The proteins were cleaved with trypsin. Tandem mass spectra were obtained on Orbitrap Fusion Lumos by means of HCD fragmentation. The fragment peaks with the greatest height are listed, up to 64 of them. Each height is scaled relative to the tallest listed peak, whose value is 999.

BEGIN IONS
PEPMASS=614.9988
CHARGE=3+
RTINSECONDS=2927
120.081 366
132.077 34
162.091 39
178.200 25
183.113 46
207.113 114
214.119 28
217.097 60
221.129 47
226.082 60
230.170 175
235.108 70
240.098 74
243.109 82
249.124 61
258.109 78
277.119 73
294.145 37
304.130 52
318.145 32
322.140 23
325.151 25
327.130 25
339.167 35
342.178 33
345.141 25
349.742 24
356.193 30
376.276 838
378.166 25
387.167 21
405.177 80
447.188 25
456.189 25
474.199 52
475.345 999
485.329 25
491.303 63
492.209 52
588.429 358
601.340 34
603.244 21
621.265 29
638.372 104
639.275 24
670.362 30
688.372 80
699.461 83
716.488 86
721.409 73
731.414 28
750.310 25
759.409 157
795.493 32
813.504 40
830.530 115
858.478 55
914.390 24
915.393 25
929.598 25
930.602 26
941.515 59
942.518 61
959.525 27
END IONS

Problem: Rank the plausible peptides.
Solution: FSSSTFEQVNQLVK(+229.16) - firm

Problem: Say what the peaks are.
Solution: imm F at 120.081 | a2 at 207.113 | int(VN) at 214.119 | b2-H2O at 217.097 | int(TF-CO) at 221.129 | tag ion at 230.170 | b2 at 235.108 | int(EQ-H2O) at 240.098 | int(NQ) at 243.109 | int(TF) at 249.124 | int(EQ) at 258.109 | int(FE) at 277.119 | a3 at 294.145 | b3-H2O at 304.130 | b3 at 322.140 | int(QVN) at 342.178 | int(NQL) at 356.193 | y1 at 376.276 | int(TFE) at 378.166 | int(FEQ-H2O) at 387.167 | int(FEQ) at 405.177 | y2 at 475.345 | b5-H2O at 492.209 | y3 at 588.429 | b6-H2O at 639.275 | y4-NH3 at 699.461 | y4 at 716.488 | y5-NH3 at 813.504 | y5 at 830.530 | b8 at 914.390 | b8+i at 915.393 | y6 at 929.598 | y6+i at 930.602